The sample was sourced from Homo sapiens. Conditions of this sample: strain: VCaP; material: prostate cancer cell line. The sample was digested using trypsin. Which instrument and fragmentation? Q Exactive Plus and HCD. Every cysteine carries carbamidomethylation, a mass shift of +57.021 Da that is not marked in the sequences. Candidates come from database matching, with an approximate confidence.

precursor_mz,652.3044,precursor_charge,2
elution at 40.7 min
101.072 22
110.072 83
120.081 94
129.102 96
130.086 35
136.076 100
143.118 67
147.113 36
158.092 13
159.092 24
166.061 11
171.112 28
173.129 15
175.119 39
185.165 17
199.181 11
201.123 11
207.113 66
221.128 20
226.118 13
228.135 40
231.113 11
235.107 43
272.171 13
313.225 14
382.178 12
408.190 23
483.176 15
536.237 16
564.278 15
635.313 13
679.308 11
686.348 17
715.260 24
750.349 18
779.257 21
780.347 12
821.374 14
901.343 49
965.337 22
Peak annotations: 136.076: imm. Y | 129.102: y1-H2O | 120.081: imm. F | 207.113: a2 | 235.107: b2 | 147.113: y1 | 130.086: y1-NH3 | 408.190: y3 | 750.349: y7 | 686.348: y7-CH4SO | 564.278: y5 | 821.374: y8 | 382.178: b3 | 679.308: y6
Candidates:
1. AYFTAAN(deam)GVM(ox)NK (prob. 0.98)
Modified residues: deamidation on N7 and oxidation on M10 | Calculated mass: 1302.5914 Da | Precursor mass error: +2.2 ppm | Explained intensity: 48% | Cleavages seen: 8 of 11 | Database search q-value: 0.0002 | Source protein: Very long chain fatty acid elongase 2 (ELOVL2, Q9NXB9) | Taxon: Homo sapiens | Observed mass: 1302.594 Da | Order not fixed by the main ion series: A1-Y2, G8-V9, M10-N11